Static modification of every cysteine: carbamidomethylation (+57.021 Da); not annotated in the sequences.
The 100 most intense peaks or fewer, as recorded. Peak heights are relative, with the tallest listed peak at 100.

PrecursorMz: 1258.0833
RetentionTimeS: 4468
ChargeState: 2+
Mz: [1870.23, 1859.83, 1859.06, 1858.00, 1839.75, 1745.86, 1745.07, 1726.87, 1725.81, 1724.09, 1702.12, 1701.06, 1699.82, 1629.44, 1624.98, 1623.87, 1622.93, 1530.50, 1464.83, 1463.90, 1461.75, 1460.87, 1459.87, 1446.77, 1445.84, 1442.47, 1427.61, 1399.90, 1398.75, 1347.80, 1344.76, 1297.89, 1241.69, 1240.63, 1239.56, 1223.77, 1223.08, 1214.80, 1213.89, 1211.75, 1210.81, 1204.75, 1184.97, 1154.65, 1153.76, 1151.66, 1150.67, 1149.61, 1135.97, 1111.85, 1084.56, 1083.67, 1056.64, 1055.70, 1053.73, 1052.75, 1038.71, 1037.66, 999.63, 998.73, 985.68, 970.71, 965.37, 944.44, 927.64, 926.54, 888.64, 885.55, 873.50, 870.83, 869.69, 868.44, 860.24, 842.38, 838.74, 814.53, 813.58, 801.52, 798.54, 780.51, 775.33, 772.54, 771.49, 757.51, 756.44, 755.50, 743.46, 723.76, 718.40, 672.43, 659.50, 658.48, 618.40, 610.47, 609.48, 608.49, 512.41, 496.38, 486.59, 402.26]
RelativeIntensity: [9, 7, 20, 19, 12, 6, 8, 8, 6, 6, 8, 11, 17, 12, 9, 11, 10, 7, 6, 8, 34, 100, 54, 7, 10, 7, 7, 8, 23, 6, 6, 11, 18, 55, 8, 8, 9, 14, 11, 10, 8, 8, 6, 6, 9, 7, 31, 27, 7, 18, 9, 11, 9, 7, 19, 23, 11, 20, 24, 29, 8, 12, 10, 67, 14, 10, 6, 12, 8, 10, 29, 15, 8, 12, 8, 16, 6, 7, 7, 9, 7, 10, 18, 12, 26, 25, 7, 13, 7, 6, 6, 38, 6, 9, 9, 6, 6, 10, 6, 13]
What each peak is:
658.48: y6
1150.67: y23^2
1398.75: y14
1052.75: y10
1859.06: b20 M+1
1858.00: b20
1053.73: y10 M+1
771.49: y7
1699.82: y17
842.38: y8
1297.89: y13
772.54: y7 M+1
1445.84: b16-H2O
1870.23: y19
1153.76: y11
1463.90: b16
1745.07: b19
1210.81: y12
1726.87: b19-H2O
1399.90: y14 M+1
1446.77: b16-H2O M+1
798.54: b9-H2O
1154.65: y11 M+1
1464.83: b16 M+1
659.50: y6 M+1
1344.76: b15-H2O
618.40: a7
Candidate: GGTDDAEGLATETSGTPLALPEAGER
Estimated confidence: 0.90
PTMs: none | Intensity explained: 25% | Bonds covered: 11 of 25 | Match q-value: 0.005 | Source protein: Peptidase M3 (MXAN_1420, Q1DCE6) | Measured neutral mass: 2514.152 Da

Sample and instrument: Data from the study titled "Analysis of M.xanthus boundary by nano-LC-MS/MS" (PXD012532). Sample organism: Myxococcus xanthus DK 1622. Conditions of this sample: strain: DK1622; material: colony cells from interaction zone; medium: CTT agar (1.5%); pairing: wild type with wild type (non-boundary); genotype: wild type. The protease here was trypsin. Data were collected with CID fragmentation on LTQ Orbitrap Velos. The fragment scans are low resolution (about ±0.5 m/z).